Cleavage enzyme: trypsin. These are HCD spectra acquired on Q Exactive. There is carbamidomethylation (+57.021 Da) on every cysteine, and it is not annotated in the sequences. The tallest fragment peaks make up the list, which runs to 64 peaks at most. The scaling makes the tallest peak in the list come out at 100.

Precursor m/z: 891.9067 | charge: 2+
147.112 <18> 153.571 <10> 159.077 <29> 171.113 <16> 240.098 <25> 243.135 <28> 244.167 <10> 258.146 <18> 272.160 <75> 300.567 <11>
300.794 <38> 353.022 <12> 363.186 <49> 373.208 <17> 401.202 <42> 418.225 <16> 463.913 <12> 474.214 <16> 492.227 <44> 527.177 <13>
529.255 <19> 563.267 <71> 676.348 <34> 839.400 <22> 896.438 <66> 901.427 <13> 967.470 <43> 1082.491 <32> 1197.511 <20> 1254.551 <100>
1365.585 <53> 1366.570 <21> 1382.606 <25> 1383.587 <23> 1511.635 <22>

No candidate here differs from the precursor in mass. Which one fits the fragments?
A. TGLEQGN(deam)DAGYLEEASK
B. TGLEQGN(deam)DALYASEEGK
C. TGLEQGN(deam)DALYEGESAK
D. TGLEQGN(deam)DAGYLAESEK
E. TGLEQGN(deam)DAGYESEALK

The answer is D, TGLEQGN(deam)DAGYLAESEK.

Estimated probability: 0.98
Peak annotations: y12 = 1254.551, b3 = 272.160, y5 = 563.267, y8 = 896.438, y13-NH3 = 1365.585, y3 = 363.186, y4 = 492.227, y9 = 967.470, b4 = 401.202, y6 = 676.348, y10 = 1082.491, b2 = 159.077, internal LE = 243.135, y13 = 1382.606, y14 = 1511.635, y7 = 839.400, y11 = 1197.511, b5 = 529.255, y1 = 147.112, y2-H2O = 258.146, a4 = 373.208, y4-H2O = 474.214, internal GL = 171.113, a3 = 244.167